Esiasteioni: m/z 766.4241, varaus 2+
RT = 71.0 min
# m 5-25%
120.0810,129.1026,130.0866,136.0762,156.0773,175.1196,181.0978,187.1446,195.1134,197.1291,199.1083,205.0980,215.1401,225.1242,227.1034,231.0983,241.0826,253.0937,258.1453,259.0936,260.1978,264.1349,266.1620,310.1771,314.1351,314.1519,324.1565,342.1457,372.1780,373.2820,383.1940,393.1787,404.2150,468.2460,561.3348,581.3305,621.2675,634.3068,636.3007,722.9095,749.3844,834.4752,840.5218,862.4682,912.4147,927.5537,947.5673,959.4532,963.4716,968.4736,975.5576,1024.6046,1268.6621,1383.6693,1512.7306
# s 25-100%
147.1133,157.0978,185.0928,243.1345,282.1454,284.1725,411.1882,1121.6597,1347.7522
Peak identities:
y1 +K 147.1133
y2 +I 260.1978
y3 +L 373.2820
y7 840.5218
y8 +S 927.5537
y9 +P 1024.6046
y10 +P 1121.6597
y10 2+ 561.3348
y12 +PE 1347.7522
y13 2+ +P 722.9095
b2 +SP 185.0928
b3 +P 282.1454
b4 +E 411.1882
y1-H2O 129.1026
y1-NH3 130.0866
b3-H2O 264.1349
b4-H2O 393.1787
a2 157.0978
a4 383.1940
int(PP) 195.1134
int(PE-CO) 199.1083
int(EI-CO) 215.1401
int(EI-H2O) 225.1242
int(PE) 227.1034
int(EI) 243.1345
int(PPE) 324.1565
int(PQEI) 468.2460
int(PQEIL) 581.3305
int(PPSPQE) 636.3007
Proposed peptide: SPPEPPSPQEILIK
ID confidence: 99%
Competing matches: nothing close
PTMs: none | Chemical formula: C70H114N16O22 | Calculated monoisotopic mass: 1530.8294 Da | Precursor error: +2.8 ppm | Matched intensity: 63% | Cleavages seen: 10 of 13 | Protein's organism: Homo sapiens | Measured neutral mass: 1530.834 Da | Order taken from the database: P8-I11

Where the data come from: This one is from Homo sapiens. Experimental condition: clinical group: histologically normal; time: fetal; material: brain; extract: basic reversed-phase peptide fractionation; method: basic reversed-phase fractionation, LTQ Orbitrap Elite; fraction: 04. The protease here was trypsin. These are HCD spectra.